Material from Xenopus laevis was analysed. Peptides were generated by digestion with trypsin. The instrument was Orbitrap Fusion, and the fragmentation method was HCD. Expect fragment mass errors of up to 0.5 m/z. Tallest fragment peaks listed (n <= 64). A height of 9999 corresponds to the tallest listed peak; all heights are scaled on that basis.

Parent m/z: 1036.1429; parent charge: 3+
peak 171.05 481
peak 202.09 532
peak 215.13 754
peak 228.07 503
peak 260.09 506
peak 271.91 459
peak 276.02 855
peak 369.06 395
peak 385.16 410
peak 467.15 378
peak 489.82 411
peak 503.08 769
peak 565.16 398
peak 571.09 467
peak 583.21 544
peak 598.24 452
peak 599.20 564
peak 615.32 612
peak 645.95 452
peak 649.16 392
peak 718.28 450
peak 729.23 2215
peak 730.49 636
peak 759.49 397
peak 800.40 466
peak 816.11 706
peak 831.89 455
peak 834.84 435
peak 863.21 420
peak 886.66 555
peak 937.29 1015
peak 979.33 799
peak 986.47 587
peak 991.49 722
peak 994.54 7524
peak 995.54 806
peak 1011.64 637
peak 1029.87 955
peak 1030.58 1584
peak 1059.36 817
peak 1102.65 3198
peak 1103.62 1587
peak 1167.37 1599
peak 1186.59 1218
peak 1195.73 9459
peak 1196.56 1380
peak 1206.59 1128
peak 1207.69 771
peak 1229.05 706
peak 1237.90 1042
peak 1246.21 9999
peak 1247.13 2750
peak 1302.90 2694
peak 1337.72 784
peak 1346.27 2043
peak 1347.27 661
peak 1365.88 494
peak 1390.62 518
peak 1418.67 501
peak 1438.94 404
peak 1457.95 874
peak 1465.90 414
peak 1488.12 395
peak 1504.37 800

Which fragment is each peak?
b_2	215.13
y_2	276.02
b_5	503.08
b_6-NH3	599.20
y_5	615.32
y_6	729.23
y_16-NH3^2 or y_16-H2O^2	937.29
y_17^2	994.54
y_9	1059.36
y_19^2	1102.65
y_20^2	1167.37
y_21-H2O^2	1186.59
y_21^2	1195.73
y_10	1206.59
y_10 iso1	1207.69
y_22^2	1246.21
y_23^2	1302.90
y_24^2	1346.27
y_12	1418.67
b_27-H2O^2 or b_27-NH3^2	1457.95
y_27^2	1504.37

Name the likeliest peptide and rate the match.
VDNSSLTGESEPQTRSPDFTNDNPLETR
Confidence: 0.99

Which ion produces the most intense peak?
The m/z 1246.21 peak is y_22^2, meaning the last 22 residues (TGESEPQTRSPDFTNDNPLETR), charge 2+.

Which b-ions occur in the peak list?
b2 and b5.